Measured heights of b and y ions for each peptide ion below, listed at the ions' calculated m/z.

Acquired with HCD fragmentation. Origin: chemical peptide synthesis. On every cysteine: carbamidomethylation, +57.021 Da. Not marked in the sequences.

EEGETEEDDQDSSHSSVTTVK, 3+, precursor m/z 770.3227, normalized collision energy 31
```
147.113(278) y1
246.181(201) y2
259.092(400) b2
316.114(138) b3
347.229(125) y3
429.738(63) y8++
448.277(211) y4
516.770(140) y10++
546.204(83) b5
574.283(142) y11++
634.377(76) y6
638.312(206) y12++
695.826(275) y13++
721.409(261) y7
753.339(800) y14++
817.861(1000) y15++
858.468(167) y8
882.382(728) y16++
932.906(898) y17++
945.500(137) y9
997.427(70) y18++
1025.938(364) y19++
1032.532(197) y10
1147.559(144) y11
1275.618(71) y12
1390.645(67) y13
```

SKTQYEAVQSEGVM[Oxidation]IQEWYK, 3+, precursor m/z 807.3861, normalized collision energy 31
```
147.113(935) y1
216.134(345) b2
310.176(643) y2
317.182(97) b3
369.177(237) b6++
445.241(276) b4
454.230(108) b8++
496.255(547) y3
556.776(72) y8++
585.287(67) y9++
608.304(70) b5
625.298(561) y4
626.296(261) b11++
737.346(457) b6
753.357(735) y5
866.441(836) y6
907.452(851) b8
1013.476(1000) y7
1035.510(353) b9
1122.543(86) b10
1169.566(630) y9
1385.641(346) y11
```

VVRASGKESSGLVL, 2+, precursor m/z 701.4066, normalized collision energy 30
```
132.102(23) y1
199.144(65) b2
231.170(150) y2
355.245(103) b3
414.240(52) b8++
426.282(44) b4
457.756(75) b9++
501.272(44) b10++
529.783(74) b11++
570.336(75) b6
586.325(889) b12++
635.859(1000) b13++
698.431(185) b7
827.473(215) b8
914.505(80) b9
1001.537(40) b10
1047.568(27) y11
1058.559(65) b11
1171.643(113) b12
```

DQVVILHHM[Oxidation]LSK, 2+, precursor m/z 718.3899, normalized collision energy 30
```
147.113(31) y1
234.145(182) y2
244.093(1000) b2
343.161(697) b3
347.229(42) y3
442.230(396) b4
494.264(92) y4
497.779(33) y8++
545.279(41) b9++
547.313(100) y9++
555.314(139) b5
596.847(101) y10++
631.323(248) y5
645.337(44) b11++
660.876(37) y11++
768.382(309) y6
805.457(36) b7
881.466(319) y7
994.550(374) y8
1093.619(323) y9
1192.687(112) y10
```

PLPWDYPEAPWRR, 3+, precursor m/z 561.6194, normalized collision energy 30
```
175.119(26) y1
211.144(108) b2
307.680(7) y4++
343.198(76) y5++
456.246(38) y7++
537.778(317) y8++
595.291(179) y9++
614.352(9) y4
685.389(21) y5
688.331(231) y10++
736.857(1000) y11++
793.399(35) y12++
814.432(3) y6
911.485(13) y7
1074.548(5) y8
1189.575(5) y9
```

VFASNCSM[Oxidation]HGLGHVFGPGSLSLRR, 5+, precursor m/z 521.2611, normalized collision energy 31
```
175.119(357) y1
247.144(368) b2
442.586(124) y12+++
443.267(129) y8++
471.778(344) y9++
499.288(70) y14+++
518.295(213) y15+++
545.312(1000) y10++
563.981(262) y16+++
594.846(448) y11++
642.004(160) y18+++
663.375(127) y12++
691.886(123) y13++
695.347(328) y19+++
733.362(211) y20+++
748.428(86) y14++
762.372(330) y21+++
776.939(264) y15++
786.051(68) y22+++
845.468(139) y16++
```

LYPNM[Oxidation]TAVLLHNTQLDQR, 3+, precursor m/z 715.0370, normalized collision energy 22
```
175.119(6) y1
277.155(288) b2
303.178(128) y2
418.204(7) y3
506.252(19) y8++
531.289(4) y4
562.794(10) y9++
619.336(21) y10++
659.347(8) y5
668.870(17) y11++
704.389(22) y12++
754.913(30) y13++
760.395(14) y6
828.430(31) y14++
863.453(4) b15++
874.438(17) y7
885.452(51) y15++
906.439(5) b8
920.967(21) b16++
933.978(1000) y16++
1011.497(11) y8
1015.510(10) y17++
1019.523(4) b9
1124.581(3) y9
1237.665(5) y10
```

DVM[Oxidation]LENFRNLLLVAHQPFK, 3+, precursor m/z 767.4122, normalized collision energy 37
```
147.113(467) y1
215.103(493) b2
294.181(147) y2
362.138(664) b3
391.234(1000) y3
568.264(127) b9++
656.352(314) y5
727.389(321) y6
826.457(165) y7
913.507(316) y15++
939.541(328) y8
970.049(346) y16++
1135.520(124) b9
```

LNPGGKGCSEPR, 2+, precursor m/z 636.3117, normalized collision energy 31
```
175.119(9) y1
228.134(75) b2
272.172(164) y2
474.222(29) y9++
522.748(1000) y10++
579.770(110) y11++
648.277(19) y5
705.298(106) y6
890.415(21) y8
947.436(37) y9
1000.452(20) b10
1044.489(195) y10
```

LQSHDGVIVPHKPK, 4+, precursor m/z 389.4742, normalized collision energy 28
```
147.113(51) y1
233.624(41) b4++
242.150(70) b2
244.166(103) y2
255.163(34) y4++
291.138(31) b5++
303.690(558) y5++
329.182(21) b3
353.224(72) y6++
369.182(57) b7++
372.261(128) y3
409.572(46) y11+++
409.766(49) y7++
438.582(236) y12+++
470.261(40) b13+++
475.259(141) b9++
481.269(87) y13+++
487.811(43) y9++
509.319(128) y4
545.324(58) y10++
606.372(1000) y5
613.854(34) y11++
638.289(25) b6
705.441(96) y6
737.358(323) b7
818.525(32) y7
850.442(53) b8
```

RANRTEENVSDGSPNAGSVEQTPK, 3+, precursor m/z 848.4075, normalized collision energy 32
```
147.113(114) y1
244.166(871) y2
249.648(36) b4++
345.213(156) y3
364.694(56) b6++
429.215(57) b7++
473.272(58) y4
486.236(31) b8++
535.771(50) b9++
564.288(84) y11++
579.286(55) b10++
602.314(68) y5
636.800(1000) b11++
665.311(77) b12++
701.383(28) y6
708.827(317) b13++
757.353(31) b14++
814.375(139) b15++
845.436(63) y8
849.893(95) b16++
857.422(27) b7
878.404(98) b17++
908.421(26) y18++
916.473(36) y9
921.920(189) b18++
971.454(152) b19++
971.465(152) b8
1035.975(413) b20++
1100.005(259) b21++
1127.569(115) y11
1150.529(315) b22++
1271.623(172) y13
1272.593(157) b11
```

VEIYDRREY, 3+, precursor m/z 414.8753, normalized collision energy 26
```
182.081(9) y1
229.118(76) b2
312.167(90) y4++
342.202(2) b3
369.680(18) y5++
451.212(85) y6++
467.225(3) y3
507.754(794) y7++
572.275(1000) y8++
623.326(6) y4
738.353(1) y5
```